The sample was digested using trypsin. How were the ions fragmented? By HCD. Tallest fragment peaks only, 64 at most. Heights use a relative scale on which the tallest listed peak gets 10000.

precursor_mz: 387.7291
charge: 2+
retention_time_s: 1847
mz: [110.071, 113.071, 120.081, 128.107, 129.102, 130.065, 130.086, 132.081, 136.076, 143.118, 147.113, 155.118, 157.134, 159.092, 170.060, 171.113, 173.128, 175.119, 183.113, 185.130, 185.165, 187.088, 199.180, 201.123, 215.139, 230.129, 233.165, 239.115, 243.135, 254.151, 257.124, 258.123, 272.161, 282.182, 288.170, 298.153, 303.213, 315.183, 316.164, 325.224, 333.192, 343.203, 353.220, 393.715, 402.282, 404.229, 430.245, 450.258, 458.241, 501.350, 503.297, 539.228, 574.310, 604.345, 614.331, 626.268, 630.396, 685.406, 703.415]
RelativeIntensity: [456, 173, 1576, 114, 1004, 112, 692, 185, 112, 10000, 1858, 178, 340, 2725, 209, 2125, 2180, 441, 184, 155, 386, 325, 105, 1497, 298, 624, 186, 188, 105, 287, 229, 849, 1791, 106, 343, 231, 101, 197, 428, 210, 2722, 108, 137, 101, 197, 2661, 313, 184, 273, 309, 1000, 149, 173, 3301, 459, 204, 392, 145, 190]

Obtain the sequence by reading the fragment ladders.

The neutral mass is 773.444 Da for the 2+ precursor at m/z 387.7291.

Reading from the C-terminal end, the y series starts at water plus a proton (19.018):
y1 147.113: +128.095 = K
y2 333.192: +186.079 = W
y3 404.229: +71.037 = A
y4 503.297: +99.068 = V
y5 604.345: +101.048 = T
y6 703.415: +99.070 = V
Subtract the last y ion from the whole peptide (MH+): 71.04 = A

From the N-terminus, the b series, with one proton (1.007) as its origin:
b2 171.113: +170.106 = a gap consistent with A + V, or G + L/I
b3 272.161: +101.048 = T

Answer: the peptide is AVTVAWK, with calculated mass 773.444 Da.

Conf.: 0.99
Peak assignments:
- 147.113: y1
- 333.192: y2
- 404.229: y3
- 503.297: y4
- 604.345: y5
- 703.415: y6
- 171.113: b2
- 272.161: b3
- 129.102: y1-H2O
- 130.086: y1-NH3
- 315.183: y2-H2O
- 316.164: y2-NH3
- 685.406: y6-H2O
- 343.203: y6-H2O++
- 254.151: b3-H2O
- 353.220: b4-H2O
- 143.118: a2
- 173.128: internal VT-CO
- 183.113: internal VT-H2O
- 201.123: internal VT
- 230.129: internal AW-CO
- 258.123: internal AW
- 458.241: internal TVAW
- 159.092: immonium W